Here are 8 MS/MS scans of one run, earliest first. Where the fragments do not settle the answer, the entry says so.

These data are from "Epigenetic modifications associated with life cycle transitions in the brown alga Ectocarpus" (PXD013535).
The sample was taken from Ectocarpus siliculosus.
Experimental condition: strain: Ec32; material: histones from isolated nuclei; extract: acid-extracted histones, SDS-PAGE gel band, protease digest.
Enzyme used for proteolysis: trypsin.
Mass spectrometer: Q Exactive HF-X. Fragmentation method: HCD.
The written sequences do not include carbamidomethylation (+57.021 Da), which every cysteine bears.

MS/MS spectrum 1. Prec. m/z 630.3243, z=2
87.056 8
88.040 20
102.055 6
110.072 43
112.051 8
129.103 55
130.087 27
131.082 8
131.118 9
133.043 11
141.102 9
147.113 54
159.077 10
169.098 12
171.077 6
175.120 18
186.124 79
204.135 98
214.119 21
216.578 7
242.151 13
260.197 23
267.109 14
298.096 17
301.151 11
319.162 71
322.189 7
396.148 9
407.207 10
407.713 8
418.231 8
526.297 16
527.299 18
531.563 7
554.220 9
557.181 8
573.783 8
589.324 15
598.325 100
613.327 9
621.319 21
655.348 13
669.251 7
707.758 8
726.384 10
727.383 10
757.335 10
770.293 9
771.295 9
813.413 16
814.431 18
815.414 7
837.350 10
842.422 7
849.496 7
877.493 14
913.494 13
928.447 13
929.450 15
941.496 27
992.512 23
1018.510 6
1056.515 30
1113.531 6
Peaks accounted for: none
Assignment: no peptide assigned

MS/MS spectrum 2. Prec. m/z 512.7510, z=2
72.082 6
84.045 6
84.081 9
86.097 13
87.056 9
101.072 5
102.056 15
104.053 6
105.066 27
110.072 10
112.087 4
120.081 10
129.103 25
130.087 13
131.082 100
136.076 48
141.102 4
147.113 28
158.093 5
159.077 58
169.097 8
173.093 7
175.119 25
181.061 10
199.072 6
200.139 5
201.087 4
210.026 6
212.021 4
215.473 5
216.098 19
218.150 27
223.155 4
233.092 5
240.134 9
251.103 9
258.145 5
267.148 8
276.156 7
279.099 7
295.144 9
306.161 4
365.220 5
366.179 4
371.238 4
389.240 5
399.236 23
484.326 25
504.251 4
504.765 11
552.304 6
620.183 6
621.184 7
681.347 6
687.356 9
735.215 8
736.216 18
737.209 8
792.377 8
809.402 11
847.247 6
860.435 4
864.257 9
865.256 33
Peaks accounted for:
  84.045 imm(E-H2O)
  84.081 imm(K-NH3)
  86.097 imm(L/I)
  101.072 imm(Q)
  102.056 imm(E)
  129.103 y1-H2O
  130.087 y1-NH3
  131.082 a2
  136.076 imm(Y)
  147.113 y1
  159.077 b2
  258.145 y2-H2O
  276.156 y2
  389.240 y3
  552.304 y4
Assignment: GTEGQYLEK
Estimated probability: 0.80
Alternatives: nothing close

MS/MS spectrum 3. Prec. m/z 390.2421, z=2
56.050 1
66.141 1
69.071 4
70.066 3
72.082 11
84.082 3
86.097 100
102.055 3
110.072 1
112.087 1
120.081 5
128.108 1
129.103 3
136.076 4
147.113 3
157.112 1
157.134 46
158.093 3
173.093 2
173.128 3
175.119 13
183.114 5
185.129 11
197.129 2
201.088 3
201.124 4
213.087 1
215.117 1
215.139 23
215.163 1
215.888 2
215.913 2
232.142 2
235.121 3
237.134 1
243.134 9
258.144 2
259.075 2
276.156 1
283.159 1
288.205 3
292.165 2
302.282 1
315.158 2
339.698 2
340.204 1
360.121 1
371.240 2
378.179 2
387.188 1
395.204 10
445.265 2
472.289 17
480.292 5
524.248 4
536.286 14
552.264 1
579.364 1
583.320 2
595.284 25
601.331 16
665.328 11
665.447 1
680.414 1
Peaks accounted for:
  70.066 imm(P)
  72.082 imm(V)
  84.082 imm(K-NH3)
  110.072 imm(H)
  129.103 y1-H2O
  147.113 y1
  173.128 a2
  183.114 b2-H2O
  201.124 b2
  480.292 y4
  579.364 y5
  680.414 y6
Assignment: VTVPHVK
Estimated probability: 0.60
Alternatives: nothing close

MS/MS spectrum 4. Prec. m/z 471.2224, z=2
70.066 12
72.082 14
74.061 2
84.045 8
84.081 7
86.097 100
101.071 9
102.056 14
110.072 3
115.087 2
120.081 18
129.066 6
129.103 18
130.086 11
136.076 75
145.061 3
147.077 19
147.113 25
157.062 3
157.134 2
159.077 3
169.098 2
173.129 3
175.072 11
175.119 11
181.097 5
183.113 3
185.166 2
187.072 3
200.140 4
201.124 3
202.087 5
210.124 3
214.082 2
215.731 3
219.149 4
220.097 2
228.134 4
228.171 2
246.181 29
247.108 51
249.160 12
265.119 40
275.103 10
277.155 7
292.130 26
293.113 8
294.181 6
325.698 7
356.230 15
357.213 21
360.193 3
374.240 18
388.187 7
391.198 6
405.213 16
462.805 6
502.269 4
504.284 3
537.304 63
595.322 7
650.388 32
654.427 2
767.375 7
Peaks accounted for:
  70.066 imm(P)
  84.081 imm(K-NH3)
  120.081 imm(F)
  129.103 y1-H2O
  130.086 y1-NH3
  147.077 a2
  147.113 y1
  157.062 b2-H2O
  175.072 b2
  214.082 b3-H2O
  277.155 y2-NH3
  294.181 y2
  595.322 y5
  767.375 y7
Assignment: SSGDGPFFK
Estimated probability: 0.70
Alternatives: nothing close

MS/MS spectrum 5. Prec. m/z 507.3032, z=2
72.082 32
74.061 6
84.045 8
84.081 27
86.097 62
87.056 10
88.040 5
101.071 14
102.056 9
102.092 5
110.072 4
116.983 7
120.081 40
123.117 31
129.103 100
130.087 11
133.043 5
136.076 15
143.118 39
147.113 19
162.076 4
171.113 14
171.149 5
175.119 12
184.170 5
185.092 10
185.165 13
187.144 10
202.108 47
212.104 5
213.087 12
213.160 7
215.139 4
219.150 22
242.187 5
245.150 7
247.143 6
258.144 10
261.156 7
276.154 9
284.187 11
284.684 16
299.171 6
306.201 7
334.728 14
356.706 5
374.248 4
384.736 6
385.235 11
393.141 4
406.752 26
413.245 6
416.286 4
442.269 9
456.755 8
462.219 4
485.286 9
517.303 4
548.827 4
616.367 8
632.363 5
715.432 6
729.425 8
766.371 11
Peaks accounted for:
  72.082 imm(V)
  84.045 imm(E-H2O)
  84.081 imm(K-NH3)
  86.097 imm(L/I)
  101.071 imm(Q)
  102.056 imm(E)
  129.103 y1-H2O
  130.087 y1-NH3
  143.118 a2
  147.113 y1
  171.113 b2
  299.171 b3
  413.245 y8-H2O²⁺
  416.286 y4
  616.367 y6
  715.432 y7
Assignment: GLQVAEGIVK
Estimated probability: 0.75
Alternatives: nothing close

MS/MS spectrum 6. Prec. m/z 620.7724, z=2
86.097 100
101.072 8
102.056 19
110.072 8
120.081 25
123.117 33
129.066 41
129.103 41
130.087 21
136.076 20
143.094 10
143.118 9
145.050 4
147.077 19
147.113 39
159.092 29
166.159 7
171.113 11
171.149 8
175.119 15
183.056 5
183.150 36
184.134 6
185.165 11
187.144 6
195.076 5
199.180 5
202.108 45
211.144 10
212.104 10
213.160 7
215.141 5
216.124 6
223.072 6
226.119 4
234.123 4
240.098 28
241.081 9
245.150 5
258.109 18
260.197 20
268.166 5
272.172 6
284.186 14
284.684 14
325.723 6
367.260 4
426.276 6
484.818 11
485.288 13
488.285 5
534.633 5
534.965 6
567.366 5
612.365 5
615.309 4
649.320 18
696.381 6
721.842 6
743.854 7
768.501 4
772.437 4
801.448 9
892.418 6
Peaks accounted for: none
Assignment: not identified

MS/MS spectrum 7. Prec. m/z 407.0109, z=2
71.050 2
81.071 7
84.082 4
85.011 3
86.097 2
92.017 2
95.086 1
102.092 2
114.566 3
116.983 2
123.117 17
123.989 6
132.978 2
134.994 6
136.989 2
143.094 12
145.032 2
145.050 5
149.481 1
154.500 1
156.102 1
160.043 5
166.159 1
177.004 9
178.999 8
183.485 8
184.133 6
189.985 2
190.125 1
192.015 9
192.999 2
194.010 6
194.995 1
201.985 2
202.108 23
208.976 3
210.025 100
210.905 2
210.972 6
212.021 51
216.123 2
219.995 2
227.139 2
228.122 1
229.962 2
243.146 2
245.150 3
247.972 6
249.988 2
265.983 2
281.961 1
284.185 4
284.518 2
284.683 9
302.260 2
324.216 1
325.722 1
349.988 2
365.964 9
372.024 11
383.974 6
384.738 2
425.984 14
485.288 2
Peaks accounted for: none
Assignment: not identified

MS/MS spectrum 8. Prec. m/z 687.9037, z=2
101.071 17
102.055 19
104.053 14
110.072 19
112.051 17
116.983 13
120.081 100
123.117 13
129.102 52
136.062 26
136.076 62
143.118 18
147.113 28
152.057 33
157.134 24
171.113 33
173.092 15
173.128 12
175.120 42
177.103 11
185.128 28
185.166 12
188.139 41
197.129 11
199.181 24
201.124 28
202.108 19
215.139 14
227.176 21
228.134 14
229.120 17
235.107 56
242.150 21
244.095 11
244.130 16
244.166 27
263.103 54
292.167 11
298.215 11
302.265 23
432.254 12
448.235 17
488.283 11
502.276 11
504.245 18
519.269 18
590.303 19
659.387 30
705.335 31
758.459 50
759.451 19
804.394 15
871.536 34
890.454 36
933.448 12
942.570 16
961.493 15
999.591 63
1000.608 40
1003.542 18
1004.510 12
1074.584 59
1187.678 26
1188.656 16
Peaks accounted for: none
Assignment: not identified